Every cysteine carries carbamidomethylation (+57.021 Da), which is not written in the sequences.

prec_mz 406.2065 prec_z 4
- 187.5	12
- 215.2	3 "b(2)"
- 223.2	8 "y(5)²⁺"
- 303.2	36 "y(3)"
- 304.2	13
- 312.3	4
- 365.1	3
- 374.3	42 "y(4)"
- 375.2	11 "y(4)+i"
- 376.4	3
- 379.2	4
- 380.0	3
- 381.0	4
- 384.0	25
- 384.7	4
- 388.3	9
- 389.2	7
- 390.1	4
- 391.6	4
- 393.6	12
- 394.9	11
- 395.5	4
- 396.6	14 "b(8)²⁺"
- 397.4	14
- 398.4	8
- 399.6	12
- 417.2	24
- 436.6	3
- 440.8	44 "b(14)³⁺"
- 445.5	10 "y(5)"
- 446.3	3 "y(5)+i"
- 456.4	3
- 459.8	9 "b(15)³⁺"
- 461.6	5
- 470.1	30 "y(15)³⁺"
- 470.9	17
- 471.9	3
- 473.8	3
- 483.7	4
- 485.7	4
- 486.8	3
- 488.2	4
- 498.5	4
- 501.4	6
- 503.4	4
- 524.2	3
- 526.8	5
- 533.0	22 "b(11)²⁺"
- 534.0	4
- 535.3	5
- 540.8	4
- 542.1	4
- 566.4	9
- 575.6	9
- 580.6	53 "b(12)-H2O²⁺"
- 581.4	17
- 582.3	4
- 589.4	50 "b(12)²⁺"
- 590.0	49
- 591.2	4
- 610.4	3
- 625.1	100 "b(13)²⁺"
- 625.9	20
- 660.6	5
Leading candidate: DVTGHGSHVSSIAAGAR, probability 99%
Cleavages seen: 7 of 16
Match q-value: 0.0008
Neutral mass: 1620.797 Da

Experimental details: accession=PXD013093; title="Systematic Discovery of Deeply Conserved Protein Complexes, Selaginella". Organism: Selaginella moellendorffii. Enzyme used for proteolysis: trypsin. Spectrometer: Orbitrap Fusion Lumos. Expect fragment mass errors of up to 0.5 m/z.